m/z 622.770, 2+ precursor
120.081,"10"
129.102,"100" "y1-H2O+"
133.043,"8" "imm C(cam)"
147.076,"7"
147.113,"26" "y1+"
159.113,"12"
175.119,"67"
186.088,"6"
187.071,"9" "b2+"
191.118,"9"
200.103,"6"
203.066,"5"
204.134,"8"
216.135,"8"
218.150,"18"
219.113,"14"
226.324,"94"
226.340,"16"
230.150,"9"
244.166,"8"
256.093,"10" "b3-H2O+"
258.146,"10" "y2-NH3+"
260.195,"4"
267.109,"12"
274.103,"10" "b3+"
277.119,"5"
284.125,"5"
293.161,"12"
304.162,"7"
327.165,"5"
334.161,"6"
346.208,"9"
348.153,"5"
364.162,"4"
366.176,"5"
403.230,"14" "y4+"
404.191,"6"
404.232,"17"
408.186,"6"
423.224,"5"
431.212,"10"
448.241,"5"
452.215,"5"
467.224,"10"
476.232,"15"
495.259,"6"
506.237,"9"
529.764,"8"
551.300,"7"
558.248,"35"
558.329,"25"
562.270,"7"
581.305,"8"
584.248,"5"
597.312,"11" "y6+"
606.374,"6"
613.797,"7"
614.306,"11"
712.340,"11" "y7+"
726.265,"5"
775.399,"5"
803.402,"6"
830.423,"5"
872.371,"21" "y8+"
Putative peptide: ADSVC[+57.0215]DGHAGQK
Probability: 99%
Chemical formula: C48H77N17O20S; Calculated mass: 1243.5251 Da; Share of listed intensity explained: 27%; Bonds covered: 7 of 11; Neutral mass: 1243.525 Da; Stretches of unproven order: A1-D2, G7-H8, A9-Q11

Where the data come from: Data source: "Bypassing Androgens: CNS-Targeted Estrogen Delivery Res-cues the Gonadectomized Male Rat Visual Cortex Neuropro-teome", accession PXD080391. Species: Rattus norvegicus. Recorded for this sample: strain: Brown Norway; material: visual cortex. Protein cleavage by trypsin. The mass spectrometer was Orbitrap Exploris 480.